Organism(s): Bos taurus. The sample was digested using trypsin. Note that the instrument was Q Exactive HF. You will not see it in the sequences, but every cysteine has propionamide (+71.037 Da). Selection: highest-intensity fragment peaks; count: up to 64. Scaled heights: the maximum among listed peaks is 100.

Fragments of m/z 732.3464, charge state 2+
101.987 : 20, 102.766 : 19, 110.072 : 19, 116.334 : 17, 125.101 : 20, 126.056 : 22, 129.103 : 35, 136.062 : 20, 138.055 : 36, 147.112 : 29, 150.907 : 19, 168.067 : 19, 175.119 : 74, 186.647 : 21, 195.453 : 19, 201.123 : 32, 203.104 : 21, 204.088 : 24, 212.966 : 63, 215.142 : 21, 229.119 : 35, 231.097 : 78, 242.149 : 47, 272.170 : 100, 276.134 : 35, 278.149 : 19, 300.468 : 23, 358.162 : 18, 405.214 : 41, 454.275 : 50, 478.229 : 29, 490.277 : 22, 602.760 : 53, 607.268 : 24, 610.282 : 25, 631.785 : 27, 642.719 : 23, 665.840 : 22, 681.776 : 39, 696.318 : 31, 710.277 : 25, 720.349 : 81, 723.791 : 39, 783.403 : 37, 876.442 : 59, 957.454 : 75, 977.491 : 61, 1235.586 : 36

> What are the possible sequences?
1) IDEETGVIETSDR, near certain, 99%

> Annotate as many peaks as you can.
y1 175.119
a2 201.123
b2 229.119
b3 358.162
y4 478.229
y5 607.268
y6 720.349
y8 876.442
y9 977.491
y11 1235.586

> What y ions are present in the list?
y1, y4, y5, y6, y8, y9 and y11.

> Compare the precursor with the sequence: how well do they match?
The error is -0.3 ppm, given a calculated m/z of 732.3466.

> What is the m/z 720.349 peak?
Peak m/z 720.349 -> y6: the last 6 residues (IETSDR), charge 1+.

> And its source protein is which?
FAT atypical cadherin 1 (FAT1, A0A3Q1M5W5), residues 1084 to 1096.